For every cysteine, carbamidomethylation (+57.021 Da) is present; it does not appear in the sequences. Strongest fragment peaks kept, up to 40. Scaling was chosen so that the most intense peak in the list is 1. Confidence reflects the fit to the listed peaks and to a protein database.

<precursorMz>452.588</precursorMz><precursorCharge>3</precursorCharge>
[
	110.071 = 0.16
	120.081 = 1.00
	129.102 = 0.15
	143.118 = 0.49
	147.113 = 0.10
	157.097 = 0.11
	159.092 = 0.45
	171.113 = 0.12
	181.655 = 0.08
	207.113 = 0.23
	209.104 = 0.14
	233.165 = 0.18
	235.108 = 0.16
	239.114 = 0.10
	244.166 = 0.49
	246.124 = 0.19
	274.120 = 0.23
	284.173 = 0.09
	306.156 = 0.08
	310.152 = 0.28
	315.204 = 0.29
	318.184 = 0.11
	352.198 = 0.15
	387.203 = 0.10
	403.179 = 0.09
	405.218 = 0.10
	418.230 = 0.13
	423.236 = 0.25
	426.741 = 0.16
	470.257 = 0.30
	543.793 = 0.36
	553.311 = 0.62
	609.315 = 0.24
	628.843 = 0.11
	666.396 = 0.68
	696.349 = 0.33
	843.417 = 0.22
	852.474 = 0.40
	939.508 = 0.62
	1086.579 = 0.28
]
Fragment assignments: y1 at 147.113 | y2 at 244.166 | y3 at 315.204 | y5 at 553.311 | y6 at 666.396 | y7 at 852.474 | y7^2+ at 426.741 | y8 at 939.508 | y8^2+ at 470.257 | y9 at 1086.579 | y9^2+ at 543.793 | y11^2+ at 628.843 | b2 at 157.097 | y7-NH3^2+ at 418.230 | a2 at 129.102 | int. GI-CO at 143.118 | int. GI at 171.113 | int. FS-CO at 207.113 | int. HA at 209.104 | int. FS at 235.108 | int. TH at 239.114 | int. SW-CO at 246.124 | int. SW at 274.120 | int. HAP at 306.156 | int. THA at 310.152 | int. GIF at 318.184 | int. ITH at 352.198 | int. SWI at 387.203 | int. GIFS at 405.218 | int. ITHA at 423.236 | imm H at 110.071 | imm F at 120.081 | imm W at 159.092
Suggested sequence: VGIFSWITHAPK
ID confidence: firm
Other possibilities: nothing close
Molecular formula: C66H98N16O15
Cleavages seen: 10 of 11
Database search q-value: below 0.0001
Organism: Mycobacterium tuberculosis
Residues whose order the peaks leave open: T8-H9

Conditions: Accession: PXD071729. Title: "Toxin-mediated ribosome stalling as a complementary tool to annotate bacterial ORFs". Organism: Mycobacterium tuberculosis H37Rv. The peptides come from proteins digested with trypsin. Recorded on Orbitrap Eclipse.